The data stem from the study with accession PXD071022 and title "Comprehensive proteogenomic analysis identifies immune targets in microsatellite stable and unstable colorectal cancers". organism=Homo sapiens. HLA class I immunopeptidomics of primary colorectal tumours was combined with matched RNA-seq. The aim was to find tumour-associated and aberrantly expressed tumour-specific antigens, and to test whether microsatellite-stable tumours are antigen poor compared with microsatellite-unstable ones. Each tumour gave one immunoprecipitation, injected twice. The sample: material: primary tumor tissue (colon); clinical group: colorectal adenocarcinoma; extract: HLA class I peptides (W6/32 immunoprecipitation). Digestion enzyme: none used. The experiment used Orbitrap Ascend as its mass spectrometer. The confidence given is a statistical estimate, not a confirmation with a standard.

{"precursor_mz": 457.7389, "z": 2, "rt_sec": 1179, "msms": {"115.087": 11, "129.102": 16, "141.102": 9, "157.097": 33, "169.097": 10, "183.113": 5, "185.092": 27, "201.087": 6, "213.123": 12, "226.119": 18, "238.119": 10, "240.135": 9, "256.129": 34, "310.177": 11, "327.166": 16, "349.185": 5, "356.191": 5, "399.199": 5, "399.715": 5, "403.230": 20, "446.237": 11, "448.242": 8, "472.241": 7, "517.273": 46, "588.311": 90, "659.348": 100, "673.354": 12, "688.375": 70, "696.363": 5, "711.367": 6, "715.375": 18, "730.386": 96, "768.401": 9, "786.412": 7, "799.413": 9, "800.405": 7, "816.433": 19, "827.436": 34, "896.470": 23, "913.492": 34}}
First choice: SPAAAAAREA (confidence 0.99)
Mods: none; Calculated monoisotopic mass: 913.4617 Da; Bond coverage: 6 of 9; Protein match: EP300-interacting inhibitor of differentiation 2 (EID2, Q8N6I1); Position in protein: 94-103; Observed mass: 913.463 Da; Residues whose order the peaks leave open: A7-A10
Marked peaks: 141.10: int. PA-CO, 157.10: a2, 169.10: int. PA, 185.09: b2, 201.09: y2-H2O, 238.12: b3-H2O, 240.14: int. PAA, 256.13: b3, 327.17: b4, 446.24: y4, 517.27: y5, 588.31: y6, 659.35: y7, 730.39: y8, 827.44: y9